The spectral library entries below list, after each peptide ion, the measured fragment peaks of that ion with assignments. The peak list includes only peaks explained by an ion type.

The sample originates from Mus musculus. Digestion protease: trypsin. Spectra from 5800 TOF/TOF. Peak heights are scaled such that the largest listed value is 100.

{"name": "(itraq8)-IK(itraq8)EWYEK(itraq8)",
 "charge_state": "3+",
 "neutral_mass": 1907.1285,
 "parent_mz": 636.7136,
 "MZ": [136.077, 159.093, 418.295, 451.315, 580.359, 743.424, 979.636, 1490.840, 1908.129],
 "i": [31, 87, 14, 16, 12, 16, 22, 16, 100],
 "ion": ["imm(Y)", "imm(W)", "b1", "y1", "y2", "y3", "b3", "y6", "precursor"]}
Estimated probability: 0.98